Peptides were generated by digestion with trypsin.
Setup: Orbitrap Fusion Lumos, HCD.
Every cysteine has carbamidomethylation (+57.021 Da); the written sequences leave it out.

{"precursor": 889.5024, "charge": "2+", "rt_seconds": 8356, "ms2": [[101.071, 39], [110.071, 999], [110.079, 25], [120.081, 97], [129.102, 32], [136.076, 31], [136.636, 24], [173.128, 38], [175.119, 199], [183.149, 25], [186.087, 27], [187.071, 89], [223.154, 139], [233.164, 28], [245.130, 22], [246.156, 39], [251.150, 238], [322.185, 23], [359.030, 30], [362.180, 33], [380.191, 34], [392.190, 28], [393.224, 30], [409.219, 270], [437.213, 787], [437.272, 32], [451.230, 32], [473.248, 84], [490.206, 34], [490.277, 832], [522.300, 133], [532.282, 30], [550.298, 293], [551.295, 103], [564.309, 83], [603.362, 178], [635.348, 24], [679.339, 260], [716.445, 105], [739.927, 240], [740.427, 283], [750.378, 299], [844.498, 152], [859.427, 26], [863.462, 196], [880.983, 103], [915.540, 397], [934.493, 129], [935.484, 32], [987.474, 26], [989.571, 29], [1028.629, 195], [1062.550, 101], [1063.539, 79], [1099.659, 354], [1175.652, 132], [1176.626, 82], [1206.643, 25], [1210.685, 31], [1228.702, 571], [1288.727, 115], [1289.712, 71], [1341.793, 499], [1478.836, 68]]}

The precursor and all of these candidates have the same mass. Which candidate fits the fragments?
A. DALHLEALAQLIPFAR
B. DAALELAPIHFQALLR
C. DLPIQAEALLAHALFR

A - DALHLEALAQLIPFAR. Matched b and y fragment ions: 24 for A, 2 for B and 2 for C.

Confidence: firm, 99%
Annotation: immonium Q (101.07) | immonium H (110.07) | immonium F (120.08) | y1 (175.12) | b2 (187.07) | int LH-CO (223.15) | int PF (245.13) | y2 (246.16) | int LH (251.15) | int ALH (322.19) | int HLE-H2O (362.18) | int HLE (380.19) | y3 (393.22) | a4 (409.22) | b4 (437.21) | int HLEA (451.23) | y4-NH3 (473.25) | y4 (490.28) | a5 (522.30) | b5-H2O (532.28) | b5 (550.30) | y5 (603.36) | b6 (679.34) | y6 (716.45) | y13 2+ (739.93) | y13 2+ 13C (740.43) | b7 (750.38) | y7 (844.50) | b8 (863.46) | precursor-NH3 2+ (880.98) | y8 (915.54) | b9 (934.49) | y9 (1028.63) | b10 (1062.55) | y10 (1099.66) | b11 (1175.65) | y11-H2O (1210.69) | y11 (1228.70) | b12 (1288.73) | y12 (1341.79) | y13 (1478.84)